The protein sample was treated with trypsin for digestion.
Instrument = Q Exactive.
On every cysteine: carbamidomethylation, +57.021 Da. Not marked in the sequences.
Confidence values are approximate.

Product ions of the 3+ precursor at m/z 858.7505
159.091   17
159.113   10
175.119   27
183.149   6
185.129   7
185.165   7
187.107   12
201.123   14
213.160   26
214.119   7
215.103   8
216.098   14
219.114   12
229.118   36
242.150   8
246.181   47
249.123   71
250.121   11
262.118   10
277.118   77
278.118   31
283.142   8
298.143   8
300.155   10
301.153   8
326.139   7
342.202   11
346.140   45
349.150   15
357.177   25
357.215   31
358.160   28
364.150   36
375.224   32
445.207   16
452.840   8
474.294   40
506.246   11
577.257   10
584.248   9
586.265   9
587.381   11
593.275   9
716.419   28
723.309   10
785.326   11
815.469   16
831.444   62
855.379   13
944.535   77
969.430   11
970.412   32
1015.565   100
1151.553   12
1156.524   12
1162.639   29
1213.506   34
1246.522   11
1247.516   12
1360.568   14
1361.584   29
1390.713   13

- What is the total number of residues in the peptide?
  23 residues in total.

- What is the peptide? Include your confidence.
    FESVNYAGTNTNNFALDELVEVK [99%]

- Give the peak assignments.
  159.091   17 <unassigned>
159.113   10 <int(SV-CO)>
175.119   27 <unassigned>
183.149   6 <unassigned>
185.129   7 <int(AL)>
185.165   7 <int(LV-CO)>
187.107   12 <int(SV)>
201.123   14 <int(LD-CO)>
213.160   26 <int(LV)>
214.119   7 <int(VN)>
215.103   8 <unassigned>
216.098   14 <int(TN)>
219.114   12 <int(FA)>
229.118   36 <int(LD)>
242.150   8 <unassigned>
246.181   47 <y2>
249.123   71 <a2>
250.121   11 <unassigned>
262.118   10 <int(NF)>
277.118   77 <b2>
278.118   31 <unassigned>
283.142   8 <int(SVN-H2O)>
298.143   8 <unassigned>
300.155   10 <int(ALD)>
301.153   8 <int(SVN)>
326.139   7 <unassigned>
342.202   11 <int(ELV)>
346.140   45 <b3-H2O>
349.150   15 <int(NYA)>
357.177   25 <unassigned>
357.215   31 <y3-H2O>
358.160   28 <int(LDE)>
364.150   36 <b3>
375.224   32 <y3>
445.207   16 <b4-H2O>
452.840   8 <unassigned>
474.294   40 <y4>
506.246   11 <unassigned>
577.257   10 <b5>
584.248   9 <unassigned>
586.265   9 <unassigned>
587.381   11 <y5>
593.275   9 <unassigned>
716.419   28 <y6>
723.309   10 <b6-NH3>
785.326   11 <unassigned>
815.469   16 <unassigned>
831.444   62 <y7>
855.379   13 <unassigned>
944.535   77 <y8>
969.430   11 <b9>
970.412   32 <unassigned>
1015.565   100 <y9>
1151.553   12 <unassigned>
1156.524   12 <unassigned>
1162.639   29 <y10>
1213.506   34 <unassigned>
1246.522   11 <unassigned>
1247.516   12 <unassigned>
1360.568   14 <unassigned>
1361.584   29 <unassigned>
1390.713   13 <y12>

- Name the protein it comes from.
  Subunit IV of photosystem I (psaE, A0A8F0WFC9, Thalassiosira pseudonana), residues 40 to 62.

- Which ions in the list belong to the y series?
  y2, y3, y4, y5, y6, y7, y8, y9, y10 and y12.